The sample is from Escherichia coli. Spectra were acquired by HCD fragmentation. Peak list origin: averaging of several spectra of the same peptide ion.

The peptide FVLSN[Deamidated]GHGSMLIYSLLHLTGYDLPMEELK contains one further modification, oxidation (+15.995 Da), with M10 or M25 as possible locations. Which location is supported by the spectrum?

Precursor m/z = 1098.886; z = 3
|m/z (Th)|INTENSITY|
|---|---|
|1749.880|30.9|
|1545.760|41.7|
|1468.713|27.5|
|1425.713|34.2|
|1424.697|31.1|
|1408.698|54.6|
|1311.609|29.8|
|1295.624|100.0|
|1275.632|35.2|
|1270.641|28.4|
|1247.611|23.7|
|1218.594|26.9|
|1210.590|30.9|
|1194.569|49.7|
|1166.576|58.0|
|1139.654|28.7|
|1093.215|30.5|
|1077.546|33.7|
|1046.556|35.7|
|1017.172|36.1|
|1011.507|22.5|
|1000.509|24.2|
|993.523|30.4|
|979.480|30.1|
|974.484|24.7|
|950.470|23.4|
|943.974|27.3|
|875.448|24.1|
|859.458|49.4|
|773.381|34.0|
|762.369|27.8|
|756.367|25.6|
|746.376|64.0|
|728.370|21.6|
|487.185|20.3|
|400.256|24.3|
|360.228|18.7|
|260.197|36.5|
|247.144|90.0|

Checked against y6 at 746.376, y11 at 1295.624 and y12 at 1408.698: M10 fits, no fit for M25. Site: M10. Peptide: FVLSN[Deamidated]GHGSM[Oxidation]LIYSLLHLTGYDLPMEELK.

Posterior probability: 0.99
What each peak is: b2 = 247.144, y2 = 260.197, b3 = 360.228, int. PMEE = 487.185, y6-H2O = 728.370, y6 = 746.376, b7 = 756.367, b14 2+ = 762.369, y13 2+ = 773.381, y7 = 859.458, b16 2+ = 875.448, b17 2+ = 943.974, y8 = 974.484, b18 2+ = 1000.509, y17 2+ = 1011.507, prec-CH4SO 3+ = 1077.546, prec-NH3 3+ = 1093.215, y10 = 1194.569, b22 2+ = 1218.594, y11 = 1295.624, y12 = 1408.698, y25 2+ = 1424.697, y13 = 1545.760, b16 = 1749.880